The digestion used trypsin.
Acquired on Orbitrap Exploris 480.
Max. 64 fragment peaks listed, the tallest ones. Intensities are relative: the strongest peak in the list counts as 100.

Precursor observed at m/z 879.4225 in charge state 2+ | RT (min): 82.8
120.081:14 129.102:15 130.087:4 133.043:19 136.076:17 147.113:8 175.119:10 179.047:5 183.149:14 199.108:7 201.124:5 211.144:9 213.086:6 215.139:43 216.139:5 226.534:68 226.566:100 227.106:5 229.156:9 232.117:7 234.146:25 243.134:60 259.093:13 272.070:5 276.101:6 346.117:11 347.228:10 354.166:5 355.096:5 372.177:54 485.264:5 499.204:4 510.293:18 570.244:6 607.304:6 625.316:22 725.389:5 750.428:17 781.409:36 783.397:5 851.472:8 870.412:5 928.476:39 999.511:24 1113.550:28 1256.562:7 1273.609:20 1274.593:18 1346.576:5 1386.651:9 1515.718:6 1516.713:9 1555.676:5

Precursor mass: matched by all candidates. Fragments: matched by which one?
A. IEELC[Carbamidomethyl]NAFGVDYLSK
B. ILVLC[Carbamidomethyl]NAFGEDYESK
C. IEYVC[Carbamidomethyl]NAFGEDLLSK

Candidate A. b and y ions that find a matching peak: 14 for A, 2 for B and 5 for C.

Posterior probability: 99%
Peak assignments:
y1	147.11
y2	234.15
y3	347.23
y4	510.29
y5	625.32
y7	781.41
y8	928.48
y9	999.51
y10	1113.55
y12	1386.65
y13	1515.72
b2	243.13
b3	372.18
b4	485.26
y1-H2O	129.10
y1-NH3	130.09
y5-H2O	607.30
y11-NH3	1256.56
b3-H2O	354.17
a2	215.14
precursor-H2O^2	870.41
int(LS)	201.12
int(EE)	259.09
int(C[Carbamidomethyl]NA)	346.12
immonium F	120.08
immonium C(cam)	133.04
immonium Y	136.08
y13+i	1516.71